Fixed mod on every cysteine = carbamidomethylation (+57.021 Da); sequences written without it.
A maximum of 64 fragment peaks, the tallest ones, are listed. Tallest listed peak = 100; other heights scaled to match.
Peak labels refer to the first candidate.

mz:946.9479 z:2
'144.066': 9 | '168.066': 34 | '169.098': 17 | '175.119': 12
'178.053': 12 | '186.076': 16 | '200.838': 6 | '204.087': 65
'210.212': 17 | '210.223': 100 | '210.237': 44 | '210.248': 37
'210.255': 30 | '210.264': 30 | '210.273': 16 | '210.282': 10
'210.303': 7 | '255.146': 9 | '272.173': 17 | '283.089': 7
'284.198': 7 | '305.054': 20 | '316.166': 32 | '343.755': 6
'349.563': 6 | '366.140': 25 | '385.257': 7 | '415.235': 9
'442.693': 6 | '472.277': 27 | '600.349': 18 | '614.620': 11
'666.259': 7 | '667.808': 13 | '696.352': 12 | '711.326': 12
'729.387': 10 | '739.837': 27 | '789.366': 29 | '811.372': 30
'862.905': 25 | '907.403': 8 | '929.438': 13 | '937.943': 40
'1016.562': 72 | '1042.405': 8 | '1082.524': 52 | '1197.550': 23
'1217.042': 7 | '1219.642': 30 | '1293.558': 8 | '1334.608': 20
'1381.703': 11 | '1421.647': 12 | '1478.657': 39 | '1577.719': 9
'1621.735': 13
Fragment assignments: 169.098 is b2, 175.119 is y1, 255.146 is y2-17, 272.173 is y2, 316.166 is b3, 385.257 is y3, 415.235 is b4, 600.349 is y5, 667.808 is y11^2, 696.352 is b7, 711.326 is y12^2, 729.387 is y6, 739.837 is y13^2, 789.366 is y14^2, 811.372 is b8, 862.905 is y15^2, 937.943 is prec-18^2, 1082.524 is y9, 1197.550 is y10, 1293.558 is b12, 1334.608 is y11, 1421.647 is y12, 1478.657 is y13, 1577.719 is y14, 1621.735 is b15
Hits:
* PAFVGSHDHSEESQLPR (99%)
Calculated monoisotopic mass: 1891.8813 Da; Matched intensity: 41%; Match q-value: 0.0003; From protein: Dickkopf-related protein 3 (Dkk3, Q9QUN9); Protein positions: 286-302; Protein's organism: Mus musculus; Precursor neutral mass: 1891.881 Da; Order not fixed by the main ion series: P1-A2, H9-E11, S13-Q14

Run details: The material is from Mus musculus. Conditions of this sample: material: cerebrospinal fluid. Protease: trypsin. Fragmentation: HCD; instrument: Q Exactive HF.